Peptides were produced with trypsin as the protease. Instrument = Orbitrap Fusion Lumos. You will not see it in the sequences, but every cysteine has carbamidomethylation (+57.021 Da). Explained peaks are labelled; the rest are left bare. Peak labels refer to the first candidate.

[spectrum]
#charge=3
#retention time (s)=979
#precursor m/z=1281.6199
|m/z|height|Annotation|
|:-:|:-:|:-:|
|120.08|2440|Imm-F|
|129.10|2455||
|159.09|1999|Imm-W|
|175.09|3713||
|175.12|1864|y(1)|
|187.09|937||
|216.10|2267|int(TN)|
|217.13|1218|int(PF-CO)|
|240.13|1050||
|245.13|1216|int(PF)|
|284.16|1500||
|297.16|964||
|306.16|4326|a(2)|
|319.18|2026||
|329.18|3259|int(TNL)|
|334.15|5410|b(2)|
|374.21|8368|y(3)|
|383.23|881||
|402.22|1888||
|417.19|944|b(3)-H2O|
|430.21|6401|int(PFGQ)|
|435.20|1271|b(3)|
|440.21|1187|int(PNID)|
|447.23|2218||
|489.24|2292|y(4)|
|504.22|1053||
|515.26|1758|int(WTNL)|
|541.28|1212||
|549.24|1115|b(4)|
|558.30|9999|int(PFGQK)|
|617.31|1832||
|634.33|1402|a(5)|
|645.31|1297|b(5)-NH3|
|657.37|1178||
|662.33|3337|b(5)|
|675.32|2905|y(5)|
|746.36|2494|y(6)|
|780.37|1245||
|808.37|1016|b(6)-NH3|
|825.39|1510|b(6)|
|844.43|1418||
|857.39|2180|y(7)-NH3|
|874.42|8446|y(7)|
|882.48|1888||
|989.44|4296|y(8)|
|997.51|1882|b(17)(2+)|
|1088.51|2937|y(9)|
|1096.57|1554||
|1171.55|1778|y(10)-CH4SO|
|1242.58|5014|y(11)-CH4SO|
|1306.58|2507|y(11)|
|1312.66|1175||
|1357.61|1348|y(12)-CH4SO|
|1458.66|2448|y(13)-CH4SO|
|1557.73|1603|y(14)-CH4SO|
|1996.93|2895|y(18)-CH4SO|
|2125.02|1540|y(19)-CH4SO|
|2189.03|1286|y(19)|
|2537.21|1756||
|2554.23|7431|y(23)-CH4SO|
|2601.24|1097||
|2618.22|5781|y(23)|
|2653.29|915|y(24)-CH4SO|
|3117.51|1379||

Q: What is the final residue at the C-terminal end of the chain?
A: Arginine, i.e. R.

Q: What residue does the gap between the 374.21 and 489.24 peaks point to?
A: The spacing of 115.03 matches aspartate (D), whose residue mass is 115.03.

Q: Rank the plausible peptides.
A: FWTNLYSLTVPFGQKPNIDVTDAM[Oxidation]VDQAWDAQR
Est. probability: 99%